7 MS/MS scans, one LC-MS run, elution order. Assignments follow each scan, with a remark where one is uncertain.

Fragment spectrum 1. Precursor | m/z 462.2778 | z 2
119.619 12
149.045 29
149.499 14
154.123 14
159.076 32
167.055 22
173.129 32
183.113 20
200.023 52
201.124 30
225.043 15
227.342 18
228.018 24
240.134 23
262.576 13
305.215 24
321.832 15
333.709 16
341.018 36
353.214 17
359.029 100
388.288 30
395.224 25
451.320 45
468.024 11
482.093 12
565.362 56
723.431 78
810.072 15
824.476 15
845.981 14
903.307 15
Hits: unknown
Precursor neutral mass: 922.541 Da

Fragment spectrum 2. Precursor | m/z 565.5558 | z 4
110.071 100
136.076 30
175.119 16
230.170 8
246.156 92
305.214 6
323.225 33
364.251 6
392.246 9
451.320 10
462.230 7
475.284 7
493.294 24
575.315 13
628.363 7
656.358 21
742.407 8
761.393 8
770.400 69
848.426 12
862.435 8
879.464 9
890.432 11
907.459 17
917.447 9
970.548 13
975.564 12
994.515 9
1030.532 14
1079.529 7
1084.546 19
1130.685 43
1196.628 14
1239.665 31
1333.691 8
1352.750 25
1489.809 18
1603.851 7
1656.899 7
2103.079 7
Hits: unidentified
Precursor neutral mass: 2258.194 Da

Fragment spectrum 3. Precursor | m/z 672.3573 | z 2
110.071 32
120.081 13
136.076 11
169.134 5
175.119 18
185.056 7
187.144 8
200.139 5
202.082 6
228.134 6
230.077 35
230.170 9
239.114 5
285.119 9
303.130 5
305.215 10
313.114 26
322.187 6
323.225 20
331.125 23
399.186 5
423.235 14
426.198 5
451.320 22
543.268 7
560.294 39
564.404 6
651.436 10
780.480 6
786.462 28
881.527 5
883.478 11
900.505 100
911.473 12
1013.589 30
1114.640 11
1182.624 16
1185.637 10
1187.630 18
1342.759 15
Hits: no reliable match
Precursor neutral mass: 1342.700 Da

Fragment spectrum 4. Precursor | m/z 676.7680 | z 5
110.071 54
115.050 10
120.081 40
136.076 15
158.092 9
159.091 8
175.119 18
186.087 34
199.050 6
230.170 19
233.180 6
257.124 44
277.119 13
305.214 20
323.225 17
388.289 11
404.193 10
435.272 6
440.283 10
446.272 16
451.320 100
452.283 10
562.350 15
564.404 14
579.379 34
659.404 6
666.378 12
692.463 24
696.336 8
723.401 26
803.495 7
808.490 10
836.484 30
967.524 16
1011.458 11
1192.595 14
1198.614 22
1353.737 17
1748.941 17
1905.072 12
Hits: unidentified
Precursor neutral mass: 3378.804 Da

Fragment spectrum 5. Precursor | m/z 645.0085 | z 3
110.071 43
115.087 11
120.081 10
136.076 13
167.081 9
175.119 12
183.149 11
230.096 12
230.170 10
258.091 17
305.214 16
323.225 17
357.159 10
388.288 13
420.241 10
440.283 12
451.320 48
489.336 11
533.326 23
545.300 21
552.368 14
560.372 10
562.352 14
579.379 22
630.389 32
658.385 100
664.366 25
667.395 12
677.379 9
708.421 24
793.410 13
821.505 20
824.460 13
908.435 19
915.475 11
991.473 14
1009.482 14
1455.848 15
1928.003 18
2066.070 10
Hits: not identified
Precursor neutral mass: 1932.004 Da

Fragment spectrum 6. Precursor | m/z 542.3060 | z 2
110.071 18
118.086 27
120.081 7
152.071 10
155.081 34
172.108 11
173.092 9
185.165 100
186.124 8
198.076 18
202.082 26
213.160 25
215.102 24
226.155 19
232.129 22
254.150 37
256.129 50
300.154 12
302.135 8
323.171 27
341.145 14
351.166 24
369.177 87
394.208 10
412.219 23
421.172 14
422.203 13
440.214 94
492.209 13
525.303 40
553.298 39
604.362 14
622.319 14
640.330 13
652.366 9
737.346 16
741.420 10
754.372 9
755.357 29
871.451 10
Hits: none found
Precursor neutral mass: 1082.597 Da

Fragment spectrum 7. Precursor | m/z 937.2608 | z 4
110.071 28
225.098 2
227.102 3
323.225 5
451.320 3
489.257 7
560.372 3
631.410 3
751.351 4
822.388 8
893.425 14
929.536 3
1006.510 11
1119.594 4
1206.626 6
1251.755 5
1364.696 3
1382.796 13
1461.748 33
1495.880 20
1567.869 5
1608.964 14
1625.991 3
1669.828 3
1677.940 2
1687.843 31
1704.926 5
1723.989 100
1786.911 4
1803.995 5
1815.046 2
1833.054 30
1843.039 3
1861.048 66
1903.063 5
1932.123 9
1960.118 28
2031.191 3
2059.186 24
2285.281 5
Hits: unidentified
Precursor neutral mass: 3745.014 Da

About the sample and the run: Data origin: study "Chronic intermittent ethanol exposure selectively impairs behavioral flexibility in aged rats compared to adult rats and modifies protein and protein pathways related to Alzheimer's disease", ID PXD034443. Organism of origin: Rattus norvegicus. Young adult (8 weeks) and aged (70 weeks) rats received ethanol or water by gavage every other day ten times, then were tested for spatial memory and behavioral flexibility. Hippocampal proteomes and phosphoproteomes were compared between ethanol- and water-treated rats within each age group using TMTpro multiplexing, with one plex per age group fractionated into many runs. Conditions of this sample: material: hippocampus; time: young adult (8 weeks old at start); tmt mix: ethanol gavage and water gavage rats; fraction: 19. Protease: trypsin. Acquisition instrument: Q Exactive HF.